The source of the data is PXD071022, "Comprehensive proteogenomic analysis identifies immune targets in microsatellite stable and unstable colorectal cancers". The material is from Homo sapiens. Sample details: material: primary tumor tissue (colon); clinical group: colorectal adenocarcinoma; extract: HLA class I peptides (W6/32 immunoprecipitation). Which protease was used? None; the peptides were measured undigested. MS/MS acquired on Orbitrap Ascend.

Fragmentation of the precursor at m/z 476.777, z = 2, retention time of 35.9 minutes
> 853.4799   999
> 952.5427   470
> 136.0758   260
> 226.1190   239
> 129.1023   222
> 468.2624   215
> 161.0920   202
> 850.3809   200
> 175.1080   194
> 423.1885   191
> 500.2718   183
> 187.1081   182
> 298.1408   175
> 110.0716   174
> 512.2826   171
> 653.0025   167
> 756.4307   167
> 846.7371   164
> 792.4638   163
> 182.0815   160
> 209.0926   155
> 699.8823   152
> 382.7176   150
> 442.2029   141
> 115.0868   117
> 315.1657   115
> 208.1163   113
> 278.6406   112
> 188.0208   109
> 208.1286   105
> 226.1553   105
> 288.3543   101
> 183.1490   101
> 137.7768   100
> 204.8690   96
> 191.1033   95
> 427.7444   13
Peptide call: VPKQPLEAA
Probability correct: 98%
Modifications: none
Chemical formula: C43H73N11O13
Monoisotopic mass: 951.5389 Da
Matched intensity: 35%
Cleavages seen: 4 of 8
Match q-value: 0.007
Precursor neutral mass: 951.539 Da
Order not fixed by the main ion series: K3-Q4, P5-E7
Fragment ions: 161.0920: y2, 500.2718: y5, 756.4307: y7, 853.4799: y8, 792.4638: b7, 468.2624: precursor-NH3++, 952.5427: precursor